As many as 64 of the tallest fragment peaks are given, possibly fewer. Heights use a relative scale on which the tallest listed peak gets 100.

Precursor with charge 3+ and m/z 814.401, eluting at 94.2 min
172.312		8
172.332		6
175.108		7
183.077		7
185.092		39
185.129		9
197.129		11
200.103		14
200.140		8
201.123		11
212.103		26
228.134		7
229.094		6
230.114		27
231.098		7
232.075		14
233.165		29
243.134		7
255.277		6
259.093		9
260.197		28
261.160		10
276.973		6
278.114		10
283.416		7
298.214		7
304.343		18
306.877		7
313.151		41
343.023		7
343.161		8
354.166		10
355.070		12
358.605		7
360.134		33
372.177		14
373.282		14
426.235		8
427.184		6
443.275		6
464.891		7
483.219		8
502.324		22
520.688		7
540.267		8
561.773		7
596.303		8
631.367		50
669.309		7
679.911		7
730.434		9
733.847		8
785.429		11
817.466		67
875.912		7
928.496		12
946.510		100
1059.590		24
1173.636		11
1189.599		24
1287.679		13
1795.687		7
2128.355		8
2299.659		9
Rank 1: GATTSTLC(+57.02)AQYNNLESVEELLK
Confidence: 99%
Intensity explained: 61%
Cleavages seen: 11 of 21
Precursor neutral mass: 2440.181 Da
Fragment annotation:
172.312		8 [?]
172.332		6 [?]
175.108		7 [?]
183.077		7 [?]
185.092		39 [?]
185.129		9 [?]
197.129		11 [?]
200.103		14 [int. AQ]
200.140		8 [int. NL-CO]
201.123		11 [?]
212.103		26 [b3-H2O]
228.134		7 [int. NL]
229.094		6 [int. NN]
230.114		27 [b3]
231.098		7 [int. EE-CO]
232.075		14 [int. C(+57.02)A]
233.165		29 [?]
243.134		7 [int. LE]
255.277		6 [?]
259.093		9 [int. EE]
260.197		28 [y2]
261.160		10 [?]
276.973		6 [?]
278.114		10 [int. YN]
283.416		7 [?]
298.214		7 [?]
304.343		18 [?]
306.877		7 [?]
313.151		41 [b4-H2O]
343.023		7 [?]
343.161		8 [?]
354.166		10 [int. EEL-H2O]
355.070		12 [?]
358.605		7 [?]
360.134		33 [int. C(+57.02)AQ]
372.177		14 [int. EEL]
373.282		14 [y3]
426.235		8 [?]
427.184		6 [?]
443.275		6 [?]
464.891		7 [?]
483.219		8 [?]
502.324		22 [y4]
520.688		7 [?]
540.267		8 [?]
561.773		7 [?]
596.303		8 [?]
631.367		50 [y5]
669.309		7 [?]
679.911		7 [?]
730.434		9 [y6]
733.847		8 [?]
785.429		11 [?]
817.466		67 [y7]
875.912		7 [?]
928.496		12 [y8-H2O]
946.510		100 [y8]
1059.590		24 [y9]
1173.636		11 [y10]
1189.599		24 [?]
1287.679		13 [y11]
1795.687		7 [?]
2128.355		8 [?]
2299.659		9 [?]

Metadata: Proteins were cut into peptides with trypsin. Instrument | Q Exactive.